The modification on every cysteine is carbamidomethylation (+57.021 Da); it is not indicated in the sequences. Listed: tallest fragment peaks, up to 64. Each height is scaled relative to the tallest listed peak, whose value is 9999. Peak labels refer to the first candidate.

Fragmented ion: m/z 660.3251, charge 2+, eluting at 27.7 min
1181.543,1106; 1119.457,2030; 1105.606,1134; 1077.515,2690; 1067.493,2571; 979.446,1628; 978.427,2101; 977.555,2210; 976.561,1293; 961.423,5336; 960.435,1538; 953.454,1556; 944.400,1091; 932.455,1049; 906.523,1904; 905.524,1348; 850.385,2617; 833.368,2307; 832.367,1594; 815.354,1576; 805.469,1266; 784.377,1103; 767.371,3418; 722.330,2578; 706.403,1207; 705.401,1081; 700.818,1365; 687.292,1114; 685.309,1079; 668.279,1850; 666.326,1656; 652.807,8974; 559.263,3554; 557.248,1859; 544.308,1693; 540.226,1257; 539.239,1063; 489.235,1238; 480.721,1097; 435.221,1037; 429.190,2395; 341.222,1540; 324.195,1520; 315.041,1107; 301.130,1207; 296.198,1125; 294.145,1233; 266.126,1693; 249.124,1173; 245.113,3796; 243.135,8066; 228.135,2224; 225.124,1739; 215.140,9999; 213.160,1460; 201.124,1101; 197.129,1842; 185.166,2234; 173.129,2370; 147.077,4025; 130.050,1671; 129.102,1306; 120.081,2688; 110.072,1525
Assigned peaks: {"a2": 215.140, "b2": 243.135, "y7-NH3": 961.423, "y1": 147.077, "y4": 559.263, "y8": 1077.515, "imm(F)": 120.081, "y6": 850.385, "y5": 722.330, "QYH internal": 429.190, "y6-NH3": 833.368, "QQYH internal": 557.248, "b2-H2O": 225.124, "y1-NH3": 130.050, "LVQ internal": 341.222, "imm(H)": 110.072, "b3-H2O": 324.195, "y2": 294.145}
Putative IDs: {"ELVQQYHQFQ": 0.99}
Mods: none; Precursor error: +3.8 ppm; Backbone bonds with an ion: 6 of 9

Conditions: The biological material was derived from Homo sapiens. The spectra were recorded with HCD fragmentation.